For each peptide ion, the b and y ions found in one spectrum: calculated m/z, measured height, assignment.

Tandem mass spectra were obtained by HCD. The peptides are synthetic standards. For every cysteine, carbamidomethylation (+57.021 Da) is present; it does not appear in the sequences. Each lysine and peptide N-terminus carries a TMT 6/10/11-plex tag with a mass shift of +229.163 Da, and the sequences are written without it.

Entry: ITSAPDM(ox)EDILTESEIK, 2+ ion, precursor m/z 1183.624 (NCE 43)
343.25 / 930 b1
376.28 / 950 y1
444.30 / 700 b2
489.36 / 490 y2
531.33 / 1000 b3
602.37 / 730 b4
618.40 / 160 y3
699.42 / 20 b5
705.43 / 320 y4
814.45 / 320 b6
834.48 / 170 y5
935.52 / 200 y6
1048.61 / 120 y7
1161.69 / 60 y8
1205.56 / 40 b9
1276.72 / 20 y9

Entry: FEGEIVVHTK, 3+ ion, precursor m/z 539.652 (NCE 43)
307.69 / 90 y3 2+
376.28 / 310 y1
377.24 / 50 b1
477.32 / 620 y2
506.28 / 100 b2
556.34 / 100 y8 2+
563.30 / 150 b3
614.38 / 260 y3
620.86 / 110 y9 2+
692.35 / 1000 b4
713.45 / 100 y4
805.43 / 520 b5
904.50 / 190 b6
1003.57 / 40 b7

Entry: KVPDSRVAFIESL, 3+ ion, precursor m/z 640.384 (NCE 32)
132.10 / 403 y1
219.13 / 675 y2
294.22 / 286 b1 2+
343.75 / 455 b2 2+
348.18 / 39 y3
449.79 / 1000 b4 2+
493.31 / 13 b5 2+
571.36 / 78 b6 2+
620.89 / 26 b7 2+
656.41 / 91 b8 2+
686.50 / 52 b2
729.95 / 403 b9 2+
786.49 / 273 b10 2+
851.01 / 545 b11 2+
894.52 / 156 b12 2+
898.58 / 130 b4
1021.57 / 260 y9
1233.65 / 130 y11
1332.72 / 26 y12

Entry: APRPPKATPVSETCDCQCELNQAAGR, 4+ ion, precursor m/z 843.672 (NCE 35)
175.12 / 200 y1
232.14 / 470 y2
277.68 / 40 b3 2+
301.21 / 210 b1
303.18 / 510 y3
374.21 / 540 y4
426.61 / 30 b8 3+
491.98 / 70 b10 3+
502.27 / 330 y5
509.74 / 20 y9 2+
520.99 / 60 b11 3+
553.37 / 30 b6 2+
554.36 / 80 b3
564.01 / 330 b12 3+
588.88 / 40 b7 2+
597.69 / 260 b13 3+
616.32 / 860 y6
639.41 / 160 b8 2+
651.03 / 100 b14 3+
687.93 / 20 b9 2+
689.38 / 1000 b15 3+
729.40 / 670 y7
737.47 / 260 b10 2+
742.72 / 240 b16 3+
780.98 / 190 b11 2+
785.40 / 300 b17 3+
838.75 / 90 b18 3+
845.51 / 540 b12 2+
858.44 / 610 y8
881.76 / 160 b19 3+
896.03 / 240 b13 2+
919.46 / 40 b20 3+
957.47 / 80 b21 3+
976.05 / 70 b14 2+
1018.47 / 920 y9
1033.56 / 550 b15 2+
1113.57 / 100 b16 2+
1146.53 / 290 y10
1177.60 / 90 b17 2+
1277.81 / 40 b8
1306.56 / 200 y11
1322.14 / 30 b19 2+
1421.59 / 150 y12
1581.62 / 50 y13